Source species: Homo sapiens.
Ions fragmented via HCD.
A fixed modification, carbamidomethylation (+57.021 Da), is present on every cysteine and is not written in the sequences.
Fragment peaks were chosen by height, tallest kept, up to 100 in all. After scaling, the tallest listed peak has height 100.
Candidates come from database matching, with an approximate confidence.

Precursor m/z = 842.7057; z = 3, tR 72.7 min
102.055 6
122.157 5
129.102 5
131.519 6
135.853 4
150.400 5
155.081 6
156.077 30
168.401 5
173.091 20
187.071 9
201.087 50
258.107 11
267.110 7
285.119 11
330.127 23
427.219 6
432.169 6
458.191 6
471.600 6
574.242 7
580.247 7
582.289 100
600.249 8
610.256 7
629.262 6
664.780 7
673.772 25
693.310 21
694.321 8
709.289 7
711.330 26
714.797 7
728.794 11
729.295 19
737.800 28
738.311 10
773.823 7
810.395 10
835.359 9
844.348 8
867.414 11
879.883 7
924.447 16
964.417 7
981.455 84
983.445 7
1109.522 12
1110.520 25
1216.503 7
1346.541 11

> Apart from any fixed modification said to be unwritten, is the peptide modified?
Nope.

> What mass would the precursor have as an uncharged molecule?
It is 2525.095 Da, since (m/z − 1.00728) × 3 gives that value.

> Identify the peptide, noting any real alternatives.
AEEAGEGRGDSTGEAGAGGGVEPSLEH [confident]

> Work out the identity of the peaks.
y1+ (156.077), y2+ (285.119), y5+ (582.289), y6+ (711.330), y7+ (810.395), y8+ (867.414), y9+ (924.447), y10+ (981.455), y12+ (1109.522), y18++ (835.359), b2+ (201.087), b3+ (330.127), b5+ (458.191), b14+ (1346.541), b14++ (673.772), b15++ (709.289), b16++ (737.800), y2-H2O+ (267.110), y6-H2O+ (693.310), b13-H2O++ (600.249), b14-H2O++ (664.780), b16-H2O++ (728.794), b16-NH3++ (729.295), a2+ (173.091), int. GE (187.071), int. EAG (258.107), int. EPSL (427.219), Imm-E (102.055)

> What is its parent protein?
Transmembrane and ubiquitin-like domain-containing protein 2 (TMUB2, Q71RG4), residues 110 to 136.

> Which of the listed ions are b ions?
b2, b3, b5, b14, b15 and b16.

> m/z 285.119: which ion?
The peak at m/z 285.119 is the ion y2+, which here means the last 2 residues (EH), charge 1+.